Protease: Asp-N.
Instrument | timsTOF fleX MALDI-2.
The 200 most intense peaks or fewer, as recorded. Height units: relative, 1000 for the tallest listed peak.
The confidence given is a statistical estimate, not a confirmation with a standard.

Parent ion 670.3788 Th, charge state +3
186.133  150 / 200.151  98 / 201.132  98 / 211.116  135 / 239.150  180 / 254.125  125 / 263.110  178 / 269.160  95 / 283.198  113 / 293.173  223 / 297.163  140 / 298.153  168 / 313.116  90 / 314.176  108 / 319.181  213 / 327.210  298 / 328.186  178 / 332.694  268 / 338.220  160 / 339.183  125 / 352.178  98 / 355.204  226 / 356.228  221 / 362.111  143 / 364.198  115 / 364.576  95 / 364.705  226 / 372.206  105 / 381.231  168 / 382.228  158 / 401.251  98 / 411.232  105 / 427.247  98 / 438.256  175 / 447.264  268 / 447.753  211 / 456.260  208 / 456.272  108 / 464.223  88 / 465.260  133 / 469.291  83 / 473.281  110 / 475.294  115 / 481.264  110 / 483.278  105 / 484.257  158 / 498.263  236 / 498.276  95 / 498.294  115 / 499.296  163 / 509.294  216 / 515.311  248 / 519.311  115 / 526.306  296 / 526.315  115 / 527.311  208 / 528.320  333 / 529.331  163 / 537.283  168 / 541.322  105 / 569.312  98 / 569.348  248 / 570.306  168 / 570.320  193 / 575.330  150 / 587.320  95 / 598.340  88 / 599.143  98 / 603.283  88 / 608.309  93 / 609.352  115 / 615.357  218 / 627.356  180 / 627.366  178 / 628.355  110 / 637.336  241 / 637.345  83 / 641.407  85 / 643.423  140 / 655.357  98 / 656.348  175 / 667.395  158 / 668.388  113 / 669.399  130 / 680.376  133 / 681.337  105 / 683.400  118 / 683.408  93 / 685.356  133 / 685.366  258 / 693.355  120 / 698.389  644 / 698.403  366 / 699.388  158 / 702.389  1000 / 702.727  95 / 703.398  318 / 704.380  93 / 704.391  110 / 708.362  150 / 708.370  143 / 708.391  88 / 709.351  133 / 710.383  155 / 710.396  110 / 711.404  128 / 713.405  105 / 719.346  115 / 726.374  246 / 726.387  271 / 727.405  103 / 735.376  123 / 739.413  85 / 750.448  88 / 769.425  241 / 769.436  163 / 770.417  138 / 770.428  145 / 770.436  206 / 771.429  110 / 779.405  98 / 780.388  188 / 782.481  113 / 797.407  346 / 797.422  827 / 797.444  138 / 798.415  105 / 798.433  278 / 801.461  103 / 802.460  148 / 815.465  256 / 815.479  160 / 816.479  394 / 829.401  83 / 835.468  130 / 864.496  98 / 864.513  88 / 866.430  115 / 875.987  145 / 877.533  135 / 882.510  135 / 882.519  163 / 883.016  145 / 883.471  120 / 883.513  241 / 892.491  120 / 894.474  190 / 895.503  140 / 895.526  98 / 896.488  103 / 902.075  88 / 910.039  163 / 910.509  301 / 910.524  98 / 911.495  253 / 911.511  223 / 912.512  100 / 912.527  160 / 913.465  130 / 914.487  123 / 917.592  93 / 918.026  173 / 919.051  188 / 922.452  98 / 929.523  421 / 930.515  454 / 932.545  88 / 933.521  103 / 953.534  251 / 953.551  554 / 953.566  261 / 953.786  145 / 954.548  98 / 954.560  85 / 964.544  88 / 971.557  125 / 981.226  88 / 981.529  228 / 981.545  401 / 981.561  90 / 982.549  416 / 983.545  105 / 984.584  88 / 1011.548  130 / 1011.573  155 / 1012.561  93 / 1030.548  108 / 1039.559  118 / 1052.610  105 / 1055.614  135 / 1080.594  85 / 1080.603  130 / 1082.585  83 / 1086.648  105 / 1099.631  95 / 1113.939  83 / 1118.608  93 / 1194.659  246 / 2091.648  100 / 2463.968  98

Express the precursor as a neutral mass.
First m/z − 1.00728, then × 3: 2008.115 Da.

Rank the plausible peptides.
{"EVARAQAALAVNISAARGLQ": "confident, 99%"}

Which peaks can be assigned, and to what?
mz,ion
328.186,b6(2+)
456.260,b4
465.260,y9(2+)
473.281,y4
598.340,y6-NH3
615.357,y6
627.356,a6
627.366,y19(3+)
628.355,a6 isotope
637.336,b6-H2O
655.357,b6
685.366,y7-NH3
698.389,a7
699.388,a7 isotope
702.389,y7
703.398,y7 isotope
708.370,b7-H2O
709.351,b7-NH3
726.387,b7
769.436,a8
779.405,b8-H2O
780.388,b8-NH3
797.422,b8
815.479,y8
882.510,y18-NH3(2+)
882.519,a9
883.016,y18-NH3(2+) isotope
883.513,y18-NH3(2+) 2nd isotope
892.491,b9-H2O
910.509,b9
911.495,y9-H2O
911.511,b9 isotope
912.512,b9 2nd isotope
929.523,y9
953.551,a10
954.548,a10 isotope
981.545,b10
982.549,b10 isotope
983.545,b10 2nd isotope
1011.548,y10-NH3
1080.603,b11
1082.585,y11-NH3
1099.631,y11
1194.659,b12